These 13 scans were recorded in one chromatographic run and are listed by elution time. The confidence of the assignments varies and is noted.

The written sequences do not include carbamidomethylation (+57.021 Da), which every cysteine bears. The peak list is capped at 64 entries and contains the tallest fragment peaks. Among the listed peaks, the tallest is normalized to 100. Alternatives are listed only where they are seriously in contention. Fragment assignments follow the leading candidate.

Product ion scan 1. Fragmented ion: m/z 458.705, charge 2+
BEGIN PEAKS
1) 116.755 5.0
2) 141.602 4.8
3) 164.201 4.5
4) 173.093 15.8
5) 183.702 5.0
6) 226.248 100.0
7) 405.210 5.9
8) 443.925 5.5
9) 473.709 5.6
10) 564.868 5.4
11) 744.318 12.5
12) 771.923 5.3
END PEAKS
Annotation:
  744.318 y6
  173.093 b2 +AT
Candidate: ATETSS(+79.97)LK
Match confidence: speculative, 25%
Alternatives: ATETS(+79.97)SLK, speculative, 25%; ATET(+79.97)SSLK, speculative, 10%; anything else, tentative, 40%
These differ only in where the modification sits.
Neutral mass: 915.395 Da

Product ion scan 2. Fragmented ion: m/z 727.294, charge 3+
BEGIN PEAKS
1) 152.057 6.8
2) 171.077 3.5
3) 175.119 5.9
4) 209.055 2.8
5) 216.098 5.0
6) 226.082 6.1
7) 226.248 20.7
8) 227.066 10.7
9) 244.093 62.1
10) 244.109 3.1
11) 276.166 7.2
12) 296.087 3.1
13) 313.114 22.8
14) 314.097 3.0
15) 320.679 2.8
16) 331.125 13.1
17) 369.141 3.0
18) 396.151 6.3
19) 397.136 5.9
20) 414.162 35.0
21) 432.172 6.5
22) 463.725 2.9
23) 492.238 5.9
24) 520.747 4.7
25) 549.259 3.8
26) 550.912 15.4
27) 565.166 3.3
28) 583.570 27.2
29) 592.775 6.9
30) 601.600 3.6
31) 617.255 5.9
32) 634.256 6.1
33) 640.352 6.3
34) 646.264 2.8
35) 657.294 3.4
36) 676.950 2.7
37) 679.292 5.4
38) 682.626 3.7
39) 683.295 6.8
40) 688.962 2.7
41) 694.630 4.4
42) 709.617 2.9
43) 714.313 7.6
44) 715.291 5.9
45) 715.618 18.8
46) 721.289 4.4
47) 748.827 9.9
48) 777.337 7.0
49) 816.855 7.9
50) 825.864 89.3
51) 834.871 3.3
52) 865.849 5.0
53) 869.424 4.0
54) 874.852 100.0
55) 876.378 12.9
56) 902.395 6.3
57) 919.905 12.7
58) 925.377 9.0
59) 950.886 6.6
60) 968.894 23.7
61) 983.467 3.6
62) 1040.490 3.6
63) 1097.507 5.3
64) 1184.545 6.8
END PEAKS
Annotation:
  175.119 y1 +R
  276.166 y2 +T
  640.352 y5 +NHI
  320.679 y5^2
  869.424 y8 +GGD
  463.725 y9^2 +G
  983.467 y10 +G
  492.238 y10^2
  1040.490 y11 +G
  520.747 y11^2
  1097.507 y12 +G
  549.259 y12^2
  1184.545 y13 +S
  592.775 y13^2
  657.294 y14^2 +E
  714.313 y16^2 +GG
  874.852 y19^2 +PGS(+79.97)
  925.377 y20^2 +T
  617.255 y20^3
  968.894 y21^2 +S
  646.264 y21^3
  244.093 b2 +DQ
  331.125 b3 +S
  432.172 b4 +T
  748.827 y17-H3PO4^2
  777.337 y18-H3PO4^2
  825.864 y19-H3PO4^2
  865.849 y19-H2O^2
  919.905 y21-H3PO4^2
  226.082 b2-H2O
  227.066 b2-NH3
  313.114 b3-H2O
  314.097 b3-NH3
  414.162 b4-H2O
  216.098 a2
  694.630 precursor-H3PO4^3
  721.289 precursor-H2O^3
  565.166 int PGS(+79.97)GGE
Candidate: DQSTPGS(+79.97)GGESGGGGGGDNHITR
Match confidence: firm, 99%
Alternatives: nothing close
Formula: C80H127N30O40P; Neutral mass: 2178.860 Da

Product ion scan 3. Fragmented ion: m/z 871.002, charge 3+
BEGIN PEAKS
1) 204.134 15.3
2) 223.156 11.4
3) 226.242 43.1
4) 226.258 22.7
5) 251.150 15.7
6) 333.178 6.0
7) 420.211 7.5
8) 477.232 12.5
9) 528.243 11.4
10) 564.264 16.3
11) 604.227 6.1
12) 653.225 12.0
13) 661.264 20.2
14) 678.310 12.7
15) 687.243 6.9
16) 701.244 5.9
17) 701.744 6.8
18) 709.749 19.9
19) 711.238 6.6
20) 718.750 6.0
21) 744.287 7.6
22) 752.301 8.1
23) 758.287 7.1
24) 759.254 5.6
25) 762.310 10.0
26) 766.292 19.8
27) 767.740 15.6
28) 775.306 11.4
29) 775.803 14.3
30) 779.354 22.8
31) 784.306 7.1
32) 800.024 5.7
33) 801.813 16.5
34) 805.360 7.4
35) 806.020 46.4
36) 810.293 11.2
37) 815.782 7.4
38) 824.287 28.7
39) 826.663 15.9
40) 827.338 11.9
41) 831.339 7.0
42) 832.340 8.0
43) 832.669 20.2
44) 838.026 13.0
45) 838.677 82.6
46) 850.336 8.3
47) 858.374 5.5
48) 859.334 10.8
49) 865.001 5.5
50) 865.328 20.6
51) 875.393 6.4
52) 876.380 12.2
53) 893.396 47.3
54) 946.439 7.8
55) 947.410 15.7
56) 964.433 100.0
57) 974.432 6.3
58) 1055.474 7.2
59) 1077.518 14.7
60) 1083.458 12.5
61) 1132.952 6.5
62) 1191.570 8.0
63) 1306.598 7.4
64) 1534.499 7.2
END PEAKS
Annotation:
  204.134 y2 +GK
  333.178 y3 +E
  420.211 y4 +S
  477.232 y5 +G
  564.264 y6 +S
  678.310 y7 +N
  779.354 y8 +T
  893.396 y9 +N
  964.433 y10 +A
  1077.518 y11 +I
  1191.570 y12 +N
  1306.598 y13 +D
  661.264 b5
  762.310 b6 +T
  1534.499 b12
  767.740 b12^2
  824.287 b13^2 +I
  875.393 y9-H2O
  876.380 y9-NH3
  947.410 y10-NH3
  831.339 b7-H3PO4
  604.227 b10-H3PO4^2
  718.750 b12-H3PO4^2
  775.306 b13-H3PO4^2
  815.782 b13-NH3^2
  865.001 precursor-H2O^3
  865.328 precursor-NH3^3
  775.803 b13-H3PO4^2 M+1
Candidate: MDREETS(+79.97)DNM(+15.99)DNIANTNSGSEGK
Match confidence: good, 95%
Alternatives: nothing close
Formula: C95H156N31O49PS2; Neutral mass: 2609.984 Da

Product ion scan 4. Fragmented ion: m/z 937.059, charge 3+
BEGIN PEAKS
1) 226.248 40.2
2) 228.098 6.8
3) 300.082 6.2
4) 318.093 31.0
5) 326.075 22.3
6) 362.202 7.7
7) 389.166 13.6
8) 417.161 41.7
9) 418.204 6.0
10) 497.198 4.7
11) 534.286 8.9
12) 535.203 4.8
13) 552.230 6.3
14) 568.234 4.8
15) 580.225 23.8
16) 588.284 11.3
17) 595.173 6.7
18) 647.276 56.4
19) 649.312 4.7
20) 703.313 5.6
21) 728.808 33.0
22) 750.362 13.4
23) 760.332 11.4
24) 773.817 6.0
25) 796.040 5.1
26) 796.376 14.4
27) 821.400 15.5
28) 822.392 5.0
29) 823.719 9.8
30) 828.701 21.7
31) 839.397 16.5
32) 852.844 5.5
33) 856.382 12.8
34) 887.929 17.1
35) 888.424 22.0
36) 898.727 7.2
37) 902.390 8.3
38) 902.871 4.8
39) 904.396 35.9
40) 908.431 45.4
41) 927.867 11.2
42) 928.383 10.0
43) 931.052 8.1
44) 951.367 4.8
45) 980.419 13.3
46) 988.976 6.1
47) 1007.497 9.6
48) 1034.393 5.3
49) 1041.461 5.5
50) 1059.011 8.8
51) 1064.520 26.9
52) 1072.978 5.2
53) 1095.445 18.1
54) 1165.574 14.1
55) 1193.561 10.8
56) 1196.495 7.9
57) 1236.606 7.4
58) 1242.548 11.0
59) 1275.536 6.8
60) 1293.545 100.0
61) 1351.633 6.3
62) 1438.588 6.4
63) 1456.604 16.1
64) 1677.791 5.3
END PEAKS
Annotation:
  362.202 y3 +SQK
  534.286 y5 +TA
  649.312 y6 +D
  750.362 y7 +T
  821.400 y8 +A
  908.431 y9 +S
  1007.497 y10 +V
  1064.520 y11 +G
  1165.574 y12 +T
  1236.606 y13 +A
  1351.633 y14 +D
  1677.791 y17 +PQT
  839.397 y17^2
  988.976 y20^2 +GNK
  1242.548 y25^2
  828.701 y25^3
  326.075 b3 +S(+79.97)GT
  595.173 b6 +PGD
  951.367 b19^2
  1059.011 y22-H3PO4^2
  1193.561 y25-H3PO4^2
  228.098 b3-H3PO4
  497.198 b6-H3PO4
  568.234 b7-H3PO4
  1034.393 b11-H3PO4
  773.817 b16-H3PO4^2
  852.844 b18-H3PO4^2
  904.396 precursor-H3PO4^3
  931.052 precursor-H2O^3
  389.166 int TDAT
Candidate: S(+79.97)GTPGDAS(+79.97)GNKPQTDATGVSATDTASQK
Match confidence: tentative, 55%
Alternatives: SGT(+79.97)PGDAS(+79.97)GNKPQTDATGVSATDTASQK, tentative, 40%
These differ only in where the modification sits.
Neutral mass: 2808.155 Da

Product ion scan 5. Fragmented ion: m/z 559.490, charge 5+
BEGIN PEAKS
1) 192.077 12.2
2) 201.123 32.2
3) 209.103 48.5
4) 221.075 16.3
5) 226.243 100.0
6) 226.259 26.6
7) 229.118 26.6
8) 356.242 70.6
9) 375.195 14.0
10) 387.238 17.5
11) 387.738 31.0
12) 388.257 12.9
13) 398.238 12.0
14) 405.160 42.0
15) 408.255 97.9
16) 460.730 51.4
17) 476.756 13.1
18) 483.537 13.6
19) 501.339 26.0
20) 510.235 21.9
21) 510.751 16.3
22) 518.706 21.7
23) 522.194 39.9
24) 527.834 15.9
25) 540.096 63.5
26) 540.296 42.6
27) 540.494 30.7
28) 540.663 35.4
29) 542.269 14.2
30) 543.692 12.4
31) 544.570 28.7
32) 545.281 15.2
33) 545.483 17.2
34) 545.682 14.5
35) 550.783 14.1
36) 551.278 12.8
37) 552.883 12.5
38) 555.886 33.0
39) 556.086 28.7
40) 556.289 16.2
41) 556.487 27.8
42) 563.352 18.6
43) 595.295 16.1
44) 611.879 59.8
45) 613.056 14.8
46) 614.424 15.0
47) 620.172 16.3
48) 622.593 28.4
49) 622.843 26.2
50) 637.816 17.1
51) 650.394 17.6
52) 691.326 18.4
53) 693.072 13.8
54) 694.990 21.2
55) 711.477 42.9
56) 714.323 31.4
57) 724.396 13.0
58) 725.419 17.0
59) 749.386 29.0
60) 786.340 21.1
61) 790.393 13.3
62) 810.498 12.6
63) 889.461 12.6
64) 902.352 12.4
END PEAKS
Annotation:
  388.257 y4
  501.339 y5 +I
  614.424 y6 +L
  711.477 y7 +P
  356.242 y7^2
  527.834 y11^2
  563.352 y12^2 +A
  611.879 y13^2 +P
  408.255 y13^3
  810.498 y17^2
  540.663 y17^3
  693.072 y21^3
  725.419 y22^3 +P
  545.281 y26^5
  209.103 b2 +AH
  620.172 b5 +DS(+79.97)E
  786.340 b14^2
  694.990 b20^3
  522.194 b5-H3PO4
  555.886 precursor-H2O^5
  556.086 precursor-NH3^5
  398.238 int KPTA
  545.483 y26^5 M+1
  545.682 y26^5 M+2
  556.289 precursor-NH3^5 M+1
  556.487 precursor-NH3^5 M+2
Candidate: AHDS(+79.97)EPEAEKPTAKPAGTGKPLIAAVK
Match confidence: good, 90%
Alternatives: nothing close
Formula: C119H198N33O42P; Neutral mass: 2792.414 Da

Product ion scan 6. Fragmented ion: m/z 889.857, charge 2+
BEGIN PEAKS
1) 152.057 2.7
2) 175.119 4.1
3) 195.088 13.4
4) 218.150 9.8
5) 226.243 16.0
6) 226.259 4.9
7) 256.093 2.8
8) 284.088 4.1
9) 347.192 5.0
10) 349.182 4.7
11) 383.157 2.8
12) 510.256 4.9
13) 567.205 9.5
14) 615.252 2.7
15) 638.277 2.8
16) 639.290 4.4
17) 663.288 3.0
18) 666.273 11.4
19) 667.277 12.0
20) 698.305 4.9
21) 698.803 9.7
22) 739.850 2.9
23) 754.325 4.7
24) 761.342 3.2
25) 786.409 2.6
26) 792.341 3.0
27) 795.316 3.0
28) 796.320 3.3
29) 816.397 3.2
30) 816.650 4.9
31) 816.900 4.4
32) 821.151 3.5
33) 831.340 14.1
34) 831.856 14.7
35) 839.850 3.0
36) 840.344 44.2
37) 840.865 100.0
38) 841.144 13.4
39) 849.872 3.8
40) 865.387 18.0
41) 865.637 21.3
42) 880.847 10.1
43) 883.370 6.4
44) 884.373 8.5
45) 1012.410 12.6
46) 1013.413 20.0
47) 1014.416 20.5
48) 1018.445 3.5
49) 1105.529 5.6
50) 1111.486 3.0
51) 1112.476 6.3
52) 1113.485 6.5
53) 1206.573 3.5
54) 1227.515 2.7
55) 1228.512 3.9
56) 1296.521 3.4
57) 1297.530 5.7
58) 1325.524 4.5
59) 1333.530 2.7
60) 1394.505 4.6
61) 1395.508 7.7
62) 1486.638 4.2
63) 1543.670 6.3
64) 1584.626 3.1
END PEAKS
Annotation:
  175.119 y1 +R
  349.182 y3 +SS
  615.252 y5 +S(+79.97)V
  1584.626 y13
  195.088 b2 +HG
  663.288 b6
  792.341 b7 +E
  761.342 y7-H3PO4
  1018.445 y9-H3PO4
  1486.638 y13-H3PO4
  1543.670 y14-H3PO4
  840.865 precursor-H3PO4^2
  880.847 precursor-H2O^2
Candidate: HGSSFFEQEDS(+79.97)VSSR
Match confidence: good, 90%
Alternatives: nothing close
Formula: C71H104N21O31P; Neutral mass: 1777.699 Da

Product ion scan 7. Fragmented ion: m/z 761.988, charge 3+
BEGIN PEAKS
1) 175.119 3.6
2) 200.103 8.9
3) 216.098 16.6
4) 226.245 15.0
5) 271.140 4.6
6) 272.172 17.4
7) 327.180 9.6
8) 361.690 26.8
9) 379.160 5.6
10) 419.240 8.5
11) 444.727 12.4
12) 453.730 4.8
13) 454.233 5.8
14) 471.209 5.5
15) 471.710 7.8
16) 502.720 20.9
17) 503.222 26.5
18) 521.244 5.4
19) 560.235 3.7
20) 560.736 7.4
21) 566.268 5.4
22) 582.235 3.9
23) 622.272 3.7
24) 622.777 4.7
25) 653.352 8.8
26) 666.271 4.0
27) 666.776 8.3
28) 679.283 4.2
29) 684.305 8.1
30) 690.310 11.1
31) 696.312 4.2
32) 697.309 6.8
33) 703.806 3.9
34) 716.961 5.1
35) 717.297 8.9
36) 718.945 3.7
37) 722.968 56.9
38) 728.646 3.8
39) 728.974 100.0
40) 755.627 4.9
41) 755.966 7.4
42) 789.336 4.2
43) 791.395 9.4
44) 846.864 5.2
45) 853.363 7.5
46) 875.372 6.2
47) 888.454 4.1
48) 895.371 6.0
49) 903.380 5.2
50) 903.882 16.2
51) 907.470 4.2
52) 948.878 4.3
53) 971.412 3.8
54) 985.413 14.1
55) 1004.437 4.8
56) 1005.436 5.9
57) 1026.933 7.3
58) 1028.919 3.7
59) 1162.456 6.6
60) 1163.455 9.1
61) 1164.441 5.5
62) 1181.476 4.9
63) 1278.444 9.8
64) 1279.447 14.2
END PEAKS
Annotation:
  175.119 y1 +R
  272.172 y2 +P
  717.297 y5 +Y(+79.97)TT
  1004.437 y8 +LSS
  502.720 y8^2
  560.235 y9^2 +D
  697.309 b11^2
  503.222 y8^2 M+1
  1005.436 y8 M+1
Candidate: IYGNIHYS(+79.97)HDLSSY(+79.97)TTPR
Match confidence: speculative, 15%
Alternatives: IYGNIHY(+79.97)SHDLSSY(+79.97)TTPR, speculative, 10%; IYGNIHYS(+79.97)HDLSSYTT(+79.97)PR, speculative, 10%; IYGNIHY(+79.97)SHDLSSYTT(+79.97)PR, speculative, 10%; anything else, tentative, 55%
These differ only in where the modification sits.
Neutral mass: 2282.942 Da

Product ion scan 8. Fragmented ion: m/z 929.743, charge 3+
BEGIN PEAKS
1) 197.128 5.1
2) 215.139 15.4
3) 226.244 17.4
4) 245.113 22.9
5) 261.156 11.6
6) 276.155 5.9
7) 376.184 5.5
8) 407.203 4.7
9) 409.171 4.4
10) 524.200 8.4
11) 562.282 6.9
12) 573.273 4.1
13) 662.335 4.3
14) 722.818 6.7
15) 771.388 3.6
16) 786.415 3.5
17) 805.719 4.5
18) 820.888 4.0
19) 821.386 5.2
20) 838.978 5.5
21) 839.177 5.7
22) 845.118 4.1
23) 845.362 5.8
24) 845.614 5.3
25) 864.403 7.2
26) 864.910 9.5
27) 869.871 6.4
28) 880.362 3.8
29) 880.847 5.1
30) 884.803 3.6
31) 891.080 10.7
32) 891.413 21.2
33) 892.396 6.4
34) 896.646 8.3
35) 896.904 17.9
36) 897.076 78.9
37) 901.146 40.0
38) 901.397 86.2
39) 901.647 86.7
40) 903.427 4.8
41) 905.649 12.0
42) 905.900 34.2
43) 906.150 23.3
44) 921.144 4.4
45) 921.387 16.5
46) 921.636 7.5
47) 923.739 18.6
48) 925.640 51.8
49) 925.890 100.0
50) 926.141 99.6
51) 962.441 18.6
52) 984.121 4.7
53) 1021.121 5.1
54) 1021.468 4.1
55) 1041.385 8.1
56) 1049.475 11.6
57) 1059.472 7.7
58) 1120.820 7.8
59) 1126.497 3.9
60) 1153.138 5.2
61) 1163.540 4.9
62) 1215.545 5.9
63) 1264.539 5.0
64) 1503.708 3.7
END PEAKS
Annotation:
  261.156 y3 +GGK
  376.184 y4 +D
  562.282 y6 +SV
  962.441 y10
  1049.475 y11 +S
  722.818 y15^2
  407.203 b3 +YRS
  869.871 b15^2
  891.413 y18-H2O^2
  573.273 b5-H3PO4
  1503.708 b14-H3PO4
  820.888 b15-H3PO4^2
  864.403 b16-H3PO4^2
  897.076 precursor-H3PO4^3
  923.739 precursor-H2O^3
  821.386 b15-H3PO4^2 M+1
  864.910 b16-H3PO4^2 M+1
Candidate: YRSPS(+79.97)STELLESGNHSPTSDSVDGGK
Match confidence: tentative, 40%
Alternatives: YRSPSS(+79.97)TELLESGNHSPTSDSVDGGK, speculative, 20%; YRSPSST(+79.97)ELLESGNHSPTSDSVDGGK, speculative, 10%; YRSPSSTELLES(+79.97)GNHSPTSDSVDGGK, speculative, 10%; anything else, speculative, 20%
These differ only in where the modification sits.
Neutral mass: 2786.207 Da

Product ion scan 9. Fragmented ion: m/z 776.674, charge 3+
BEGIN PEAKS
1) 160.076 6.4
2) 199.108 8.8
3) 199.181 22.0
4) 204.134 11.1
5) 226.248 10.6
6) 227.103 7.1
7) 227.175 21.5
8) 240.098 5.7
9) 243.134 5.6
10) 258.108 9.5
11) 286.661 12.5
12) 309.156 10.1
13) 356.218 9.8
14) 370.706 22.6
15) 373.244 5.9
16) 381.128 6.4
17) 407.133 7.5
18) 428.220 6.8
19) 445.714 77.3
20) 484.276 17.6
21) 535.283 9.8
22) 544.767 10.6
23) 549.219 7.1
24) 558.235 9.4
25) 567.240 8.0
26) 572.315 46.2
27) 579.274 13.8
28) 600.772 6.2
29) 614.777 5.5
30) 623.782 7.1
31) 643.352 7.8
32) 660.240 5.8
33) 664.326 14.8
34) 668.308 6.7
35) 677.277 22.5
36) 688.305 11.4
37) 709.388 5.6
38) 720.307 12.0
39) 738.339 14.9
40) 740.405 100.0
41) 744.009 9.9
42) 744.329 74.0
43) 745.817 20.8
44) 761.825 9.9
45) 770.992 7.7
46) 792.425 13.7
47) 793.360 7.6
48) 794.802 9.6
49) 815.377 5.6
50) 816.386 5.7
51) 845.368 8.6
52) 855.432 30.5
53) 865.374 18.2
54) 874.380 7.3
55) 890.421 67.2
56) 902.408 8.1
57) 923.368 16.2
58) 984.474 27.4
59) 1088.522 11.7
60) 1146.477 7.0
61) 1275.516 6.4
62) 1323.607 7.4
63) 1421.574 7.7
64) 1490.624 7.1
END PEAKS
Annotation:
  572.315 y5
  286.661 y5^2
  643.352 y6 +A
  740.405 y7 +P
  370.706 y7^2
  855.432 y8 +D
  428.220 y8^2
  984.474 y9 +E
  381.128 b3 +GRS(+79.97)
  549.219 b5 +PA
  677.277 b6 +Q
  794.802 b15^2
  845.368 b8-H3PO4
  567.240 b12-H3PO4^2
  623.782 b13-H3PO4^2
  688.305 b14-H3PO4^2
  1490.624 b15-H3PO4
  745.817 b15-H3PO4^2
  744.009 precursor-H3PO4^3
  770.992 precursor-NH3^3
Candidate: GRS(+79.97)PAQS(+79.97)VSGGSLEDPAPVNSR
Match confidence: tentative, 50%
Alternatives: GRS(+79.97)PAQSVS(+79.97)GGSLEDPAPVNSR, speculative, 25%; GRS(+79.97)PAQSVSGGS(+79.97)LEDPAPVNSR, speculative, 15%
These differ only in where the modification sits.
Neutral mass: 2327.000 Da

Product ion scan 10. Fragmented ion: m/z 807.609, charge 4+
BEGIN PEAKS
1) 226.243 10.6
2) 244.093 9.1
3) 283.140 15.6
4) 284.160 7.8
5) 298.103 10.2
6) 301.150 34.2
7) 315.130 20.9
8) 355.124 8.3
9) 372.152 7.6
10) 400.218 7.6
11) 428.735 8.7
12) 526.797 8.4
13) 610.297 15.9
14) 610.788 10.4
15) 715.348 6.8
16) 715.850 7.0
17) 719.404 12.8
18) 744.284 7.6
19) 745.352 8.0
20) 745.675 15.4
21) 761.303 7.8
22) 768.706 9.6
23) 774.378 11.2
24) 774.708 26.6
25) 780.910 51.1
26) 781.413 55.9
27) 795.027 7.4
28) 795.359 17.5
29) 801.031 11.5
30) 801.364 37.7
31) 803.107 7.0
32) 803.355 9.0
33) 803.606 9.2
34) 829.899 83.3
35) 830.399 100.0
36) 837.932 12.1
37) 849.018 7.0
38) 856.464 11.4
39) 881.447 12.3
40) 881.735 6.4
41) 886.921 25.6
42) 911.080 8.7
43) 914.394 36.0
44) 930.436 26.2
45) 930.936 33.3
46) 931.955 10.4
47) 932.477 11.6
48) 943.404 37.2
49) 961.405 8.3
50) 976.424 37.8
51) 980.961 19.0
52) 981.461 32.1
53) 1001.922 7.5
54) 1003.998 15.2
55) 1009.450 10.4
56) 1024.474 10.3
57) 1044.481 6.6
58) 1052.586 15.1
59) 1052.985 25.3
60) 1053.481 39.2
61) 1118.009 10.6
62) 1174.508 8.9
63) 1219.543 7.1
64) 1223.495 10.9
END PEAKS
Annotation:
  1223.495 y22^2
  849.018 y23^3 +V
  914.394 y25^3 +PV
  943.404 y26^3 +S
  976.424 y27^3 +V
  1009.450 y28^3 +V
  301.150 b3 +NSV
  400.218 b4 +V
  283.140 b3-H2O
  803.107 precursor-H2O^4
  803.355 precursor-NH3^4
  803.606 precursor-NH3^4 M+1
Candidate: NSVVSPVVGAGGDSSKEDRSPVDDDY(+79.97)EPNR
Match confidence: speculative, 25%
Alternatives: NSVVSPVVGAGGDSSKEDRS(+79.97)PVDDDYEPNR, speculative, 15%; NSVVSPVVGAGGDSS(+79.97)KEDRSPVDDDYEPNR, speculative, 5%; NSVVSPVVGAGGDS(+79.97)SKEDRSPVDDDYEPNR, speculative, 5%; anything else, tentative, 50%
These differ only in where the modification sits.
Neutral mass: 3226.407 Da

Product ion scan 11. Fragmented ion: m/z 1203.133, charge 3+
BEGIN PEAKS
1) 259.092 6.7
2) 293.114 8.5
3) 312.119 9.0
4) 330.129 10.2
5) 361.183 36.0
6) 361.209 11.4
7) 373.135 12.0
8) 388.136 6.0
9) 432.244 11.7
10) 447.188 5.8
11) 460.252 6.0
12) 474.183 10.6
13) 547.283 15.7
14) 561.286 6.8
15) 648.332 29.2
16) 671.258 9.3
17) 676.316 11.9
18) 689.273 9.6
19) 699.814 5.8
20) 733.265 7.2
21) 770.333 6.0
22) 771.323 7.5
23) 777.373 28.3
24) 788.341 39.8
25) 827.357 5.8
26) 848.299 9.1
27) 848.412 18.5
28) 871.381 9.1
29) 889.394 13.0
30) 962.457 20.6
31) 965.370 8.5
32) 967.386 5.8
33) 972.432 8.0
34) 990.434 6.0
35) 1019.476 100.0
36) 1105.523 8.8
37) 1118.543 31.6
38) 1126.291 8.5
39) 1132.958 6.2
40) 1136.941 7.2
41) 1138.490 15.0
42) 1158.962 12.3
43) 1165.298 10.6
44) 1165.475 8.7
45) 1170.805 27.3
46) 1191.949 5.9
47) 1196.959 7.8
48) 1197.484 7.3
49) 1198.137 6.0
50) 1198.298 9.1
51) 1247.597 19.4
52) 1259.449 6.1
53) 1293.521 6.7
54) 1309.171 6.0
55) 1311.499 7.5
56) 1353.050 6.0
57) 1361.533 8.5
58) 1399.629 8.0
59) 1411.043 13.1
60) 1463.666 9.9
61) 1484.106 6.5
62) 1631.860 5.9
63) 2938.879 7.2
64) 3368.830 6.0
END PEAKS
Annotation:
  361.183 y3 +GER
  460.252 y4 +V
  547.283 y5 +S
  648.332 y6 +T
  777.373 y7 +E
  848.412 y8 +A
  962.457 y9 +N
  1019.476 y10 +G
  1118.543 y11 +V
  1247.597 y12 +E
  1463.666 y14 +SE
  373.135 b3 +DQE
  474.183 b4 +T
  689.273 b6 +SQ
  788.341 b7 +V
  889.394 b8 +T
  990.434 b9 +T
  1361.533 y25-H3PO4^2
  671.258 b6-H2O
  770.333 b7-H2O
  871.381 b8-H2O
  972.432 b9-H2O
  259.092 int EE
Candidate: DQETSQVTTTEQM(+15.99)S(+79.97)EAS(+79.97)DSEEVGNAETSVGER
Match confidence: tentative, 60%
Alternatives: DQETSQVTTT(+79.97)EQM(+15.99)SEAS(+79.97)DSEEVGNAETSVGER, speculative, 10%; DQETSQVTTT(+79.97)EQM(+15.99)S(+79.97)EASDSEEVGNAETSVGER, speculative, 10%; DQETSQVTTTEQM(+15.99)SEAS(+79.97)DS(+79.97)EEVGNAETSVGER, speculative, 5%
These differ only in where the modification sits.
Neutral mass: 3606.377 Da

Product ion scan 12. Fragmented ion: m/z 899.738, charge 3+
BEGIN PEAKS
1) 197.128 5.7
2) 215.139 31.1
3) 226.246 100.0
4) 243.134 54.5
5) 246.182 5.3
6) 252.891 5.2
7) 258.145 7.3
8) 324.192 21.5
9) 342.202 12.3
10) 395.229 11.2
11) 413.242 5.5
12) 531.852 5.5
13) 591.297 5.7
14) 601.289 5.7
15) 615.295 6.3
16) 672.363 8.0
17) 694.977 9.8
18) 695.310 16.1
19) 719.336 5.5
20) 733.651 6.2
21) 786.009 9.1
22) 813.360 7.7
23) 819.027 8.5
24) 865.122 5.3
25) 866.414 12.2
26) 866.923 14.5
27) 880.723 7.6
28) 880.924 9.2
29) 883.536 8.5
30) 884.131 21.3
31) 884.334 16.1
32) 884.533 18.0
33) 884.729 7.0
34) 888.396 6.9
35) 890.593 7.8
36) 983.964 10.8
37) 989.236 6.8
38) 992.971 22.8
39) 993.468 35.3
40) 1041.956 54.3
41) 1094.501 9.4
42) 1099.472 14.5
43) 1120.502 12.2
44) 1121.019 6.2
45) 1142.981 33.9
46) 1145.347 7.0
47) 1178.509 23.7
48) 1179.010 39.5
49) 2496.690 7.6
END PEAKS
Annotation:
  591.297 y5
  866.414 y15^2
  1041.956 y18^2 +PSS(+79.97)
  1099.472 y19^2 +D
  1142.981 y20^2 +S
  1178.509 y21^2 +A
  786.009 y21^3
  819.027 y22^3 +V
  243.134 b2 +EL
  342.202 b3 +V
  413.242 b4 +A
  615.295 b6 +SD
  258.145 y2-H2O
  992.971 y18-H3PO4^2
  324.192 b3-H2O
  395.229 b4-H2O
  215.139 a2
  866.923 y15^2 M+1
  993.468 y18-H3PO4^2 M+1
  1179.010 y21^2 M+1
Candidate: ELVASDPSS(+79.97)PQAAERDEIMESVEK
Match confidence: fair, 75%
Alternatives: ELVASDPS(+79.97)SPQAAERDEIMESVEK, speculative, 15%
These differ only in where the modification sits.
Neutral mass: 2696.192 Da

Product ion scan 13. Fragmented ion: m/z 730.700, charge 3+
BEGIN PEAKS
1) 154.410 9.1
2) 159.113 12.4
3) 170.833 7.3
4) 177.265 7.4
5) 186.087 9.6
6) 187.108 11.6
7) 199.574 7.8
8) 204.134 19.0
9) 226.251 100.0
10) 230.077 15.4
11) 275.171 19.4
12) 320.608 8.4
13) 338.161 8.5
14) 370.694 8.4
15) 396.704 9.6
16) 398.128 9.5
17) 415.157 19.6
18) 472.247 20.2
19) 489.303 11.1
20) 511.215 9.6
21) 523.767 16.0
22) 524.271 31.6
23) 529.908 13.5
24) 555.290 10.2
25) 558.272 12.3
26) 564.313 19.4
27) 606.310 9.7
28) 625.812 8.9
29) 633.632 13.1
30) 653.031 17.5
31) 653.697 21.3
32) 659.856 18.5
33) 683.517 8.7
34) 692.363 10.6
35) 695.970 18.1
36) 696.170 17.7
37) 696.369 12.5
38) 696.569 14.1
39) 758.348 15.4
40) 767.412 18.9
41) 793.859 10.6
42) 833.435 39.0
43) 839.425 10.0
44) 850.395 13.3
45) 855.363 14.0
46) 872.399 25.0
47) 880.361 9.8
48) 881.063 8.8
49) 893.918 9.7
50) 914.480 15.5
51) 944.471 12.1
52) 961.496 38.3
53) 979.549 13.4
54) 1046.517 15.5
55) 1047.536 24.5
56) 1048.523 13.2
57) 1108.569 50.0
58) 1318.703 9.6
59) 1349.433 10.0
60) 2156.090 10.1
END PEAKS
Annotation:
  204.134 y2 +GK
  275.171 y3 +A
  489.303 y5 +TI
  833.435 y8 +SQE
  961.496 y9 +Q
  1108.569 y10 +F
  1318.703 y12 +PL
  659.856 y12^2
  692.363 y19^3
  230.077 b2 +DN
  415.157 b4 +GQ
  758.348 b7 +IVM
  872.399 b8 +N
  187.108 y2-NH3
  944.471 y9-NH3
  472.247 y9-H2O^2
  398.128 b4-NH3
  511.215 b5-NH3
  855.363 b8-NH3
Candidate: DNGQIVMNPLFQSQETIAGK
Match confidence: firm, 99%
Alternatives: nothing close
Formula: C94H152N26O32S; Neutral mass: 2189.078 Da

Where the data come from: Derived from Arabidopsis thaliana. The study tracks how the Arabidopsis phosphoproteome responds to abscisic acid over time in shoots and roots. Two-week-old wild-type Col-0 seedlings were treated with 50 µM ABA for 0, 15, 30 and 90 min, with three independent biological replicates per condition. The sample: strain: Col-0; genotype: wild type; material: root; treatment: abscisic acid (ABA); dose: 50 µM; time: 0 min; extract: phosphopeptide enrichment (HAMMOC). Protease: trypsin. Acquired on Q Exactive with HCD.